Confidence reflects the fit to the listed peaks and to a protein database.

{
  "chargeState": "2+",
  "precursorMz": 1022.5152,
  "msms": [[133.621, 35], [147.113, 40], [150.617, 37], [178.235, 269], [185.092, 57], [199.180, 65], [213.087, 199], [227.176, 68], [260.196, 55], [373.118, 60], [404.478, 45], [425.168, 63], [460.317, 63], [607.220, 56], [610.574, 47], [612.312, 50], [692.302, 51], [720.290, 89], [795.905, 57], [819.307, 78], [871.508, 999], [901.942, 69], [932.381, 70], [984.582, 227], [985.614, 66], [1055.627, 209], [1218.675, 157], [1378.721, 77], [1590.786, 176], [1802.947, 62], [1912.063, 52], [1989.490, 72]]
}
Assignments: 147.113 -> y1 +K | 260.196 -> y2 +L | 460.317 -> y4 +SL | 871.508 -> y8 | 984.582 -> y9 +L | 1055.627 -> y10 +A | 1218.675 -> y11 +Y | 1378.721 -> y12 +C[Carbamidomethyl] | 1590.786 -> y14 +PD | 795.905 -> y14++ | 901.942 -> y16++ +PD | 185.092 -> internal PD-CO | 199.180 -> internal LL-CO | 213.087 -> internal PD | 227.176 -> internal LL | 373.118 -> internal PDC[Carbamidomethyl] | 425.168 -> internal PDPD | 607.220 -> internal PDC[Carbamidomethyl]YA | 612.312 -> internal PAGWSL
Match: GALPDPDC[Carbamidomethyl]YALPAGWSLLK, probability 0.99
Intensity explained: 74%; Protein: Uncharacterized protein LOC113493835 (LOC113493835, A0A7E5VHI4); Position in protein: 1110-1128; Taxon: Trichoplusia ni; Measured neutral mass: 2043.016 Da

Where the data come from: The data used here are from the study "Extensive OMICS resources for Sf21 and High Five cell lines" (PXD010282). Species listed for the study: Spodoptera frugiperda and Trichoplusia ni. Sample details: strain: High Five; material: cells; extract: tryptic peptides, high pH reversed-phase prefractionated; method: MaxQuant Andromeda peak list, HCD FTMS. Enzymatic digestion was performed using trypsin. The software merged each recognised isotope cluster into one peak at charge 1.